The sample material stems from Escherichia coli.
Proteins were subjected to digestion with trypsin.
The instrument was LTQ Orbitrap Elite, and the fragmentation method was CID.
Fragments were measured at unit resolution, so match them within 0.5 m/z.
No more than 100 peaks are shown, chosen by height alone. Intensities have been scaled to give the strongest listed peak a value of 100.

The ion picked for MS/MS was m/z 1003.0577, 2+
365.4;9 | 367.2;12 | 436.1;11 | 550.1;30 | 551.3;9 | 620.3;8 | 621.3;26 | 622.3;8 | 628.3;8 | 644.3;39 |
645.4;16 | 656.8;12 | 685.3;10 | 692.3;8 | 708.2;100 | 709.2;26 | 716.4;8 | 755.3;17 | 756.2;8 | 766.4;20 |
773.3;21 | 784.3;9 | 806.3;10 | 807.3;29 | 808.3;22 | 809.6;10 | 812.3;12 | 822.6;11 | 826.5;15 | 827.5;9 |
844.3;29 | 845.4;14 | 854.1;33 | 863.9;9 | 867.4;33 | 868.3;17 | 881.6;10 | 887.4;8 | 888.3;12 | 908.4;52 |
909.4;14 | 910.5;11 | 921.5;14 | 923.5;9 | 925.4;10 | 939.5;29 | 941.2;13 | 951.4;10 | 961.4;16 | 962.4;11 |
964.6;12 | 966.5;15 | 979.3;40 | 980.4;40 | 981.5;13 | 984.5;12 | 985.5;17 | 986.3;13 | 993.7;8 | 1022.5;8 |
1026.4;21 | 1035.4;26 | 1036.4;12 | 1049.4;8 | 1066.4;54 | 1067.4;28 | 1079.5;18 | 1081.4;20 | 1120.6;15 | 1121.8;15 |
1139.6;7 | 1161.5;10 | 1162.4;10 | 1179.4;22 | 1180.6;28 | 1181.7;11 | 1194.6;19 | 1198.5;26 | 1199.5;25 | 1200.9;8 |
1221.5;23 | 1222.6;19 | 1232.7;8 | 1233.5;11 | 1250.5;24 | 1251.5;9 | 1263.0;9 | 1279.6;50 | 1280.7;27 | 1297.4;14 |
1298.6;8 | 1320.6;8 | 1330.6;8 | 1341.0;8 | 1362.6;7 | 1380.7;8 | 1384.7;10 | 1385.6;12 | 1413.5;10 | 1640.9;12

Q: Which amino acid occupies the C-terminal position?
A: It is lysine (K).

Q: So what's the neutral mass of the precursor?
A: In daltons, 2004.101, from (m/z − 1.00728) × 2.

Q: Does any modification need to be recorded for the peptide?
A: Yes. To report: oxidation on M19.

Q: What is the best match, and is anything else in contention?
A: LATLVSAVALSATVSANAM(+15.99)AK
Posterior probability: 99%

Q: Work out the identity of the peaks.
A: 708.2 y7, 1066.4 y11, 908.4 y9, 1279.6 b14-18, 979.3 y10, 550.1 y5, 939.5 b10, 807.3 y8, 1067.4 y11 isotope, 1180.6 b13-18, 1280.7 b14-18 isotope, 1198.5 b13, 709.2 y7 isotope, 621.3 y6, 1199.5 b13 isotope, 1250.5 y13, 1179.4 y12, 1026.4 b11, 1079.5 b12-18, 755.3 b8, 961.4 y10-18, 826.5 b9, 909.4 y9 isotope, 921.5 b10-18, 1640.9 b18, 436.1 y4, 1181.7 b13-18 isotope, 962.4 y10-18 isotope, 1161.5 y12-18, 1384.7 b15, 551.3 y5 isotope, 1251.5 y13 isotope, 827.5 b9 isotope, 1049.4 y11-17, 622.3 y6 isotope, 628.3 a7, 1232.7 y13-18, 756.2 b8 isotope

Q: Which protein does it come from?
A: Ribose import binding protein RbsB (rbsB, P02925), residues 6 to 26.